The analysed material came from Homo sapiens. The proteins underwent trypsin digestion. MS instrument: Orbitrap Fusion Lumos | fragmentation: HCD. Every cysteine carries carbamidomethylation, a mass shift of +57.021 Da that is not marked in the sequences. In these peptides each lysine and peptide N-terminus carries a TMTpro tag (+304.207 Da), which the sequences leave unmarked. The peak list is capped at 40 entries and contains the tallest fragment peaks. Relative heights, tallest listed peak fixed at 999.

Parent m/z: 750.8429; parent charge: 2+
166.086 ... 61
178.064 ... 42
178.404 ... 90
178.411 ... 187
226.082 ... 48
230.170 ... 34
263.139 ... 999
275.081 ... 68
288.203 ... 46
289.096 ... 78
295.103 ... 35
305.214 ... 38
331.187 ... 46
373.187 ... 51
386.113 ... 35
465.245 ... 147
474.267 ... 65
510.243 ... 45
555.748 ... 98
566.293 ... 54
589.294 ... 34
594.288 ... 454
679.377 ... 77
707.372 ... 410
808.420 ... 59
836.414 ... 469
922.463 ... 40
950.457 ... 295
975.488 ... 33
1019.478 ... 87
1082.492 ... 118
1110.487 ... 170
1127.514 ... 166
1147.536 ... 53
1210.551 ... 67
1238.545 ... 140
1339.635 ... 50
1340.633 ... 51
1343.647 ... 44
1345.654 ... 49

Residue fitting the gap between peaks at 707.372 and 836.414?
Difference 129.042, in line with glutamate (E) (residue mass 129.043).

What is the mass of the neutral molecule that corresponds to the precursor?
That works out to 1499.671 Da: (m/z − 1.00728) × 2.

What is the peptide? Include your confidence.
CELENCQPF (99%)

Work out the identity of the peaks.
166.086 (y1), 263.139 (y2), 275.081 (int NC), 289.096 (int CQ), 305.214 (cleaved tag), 373.187 (y3-18), 465.245 (b1), 566.293 (a2), 594.288 (b2), 679.377 (a3), 707.372 (b3), 808.420 (a4), 836.414 (b4), 922.463 (a5), 950.457 (b5), 1082.492 (a6), 1110.487 (b6), 1210.551 (a7), 1238.545 (b7)

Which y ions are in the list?
y1 and y2.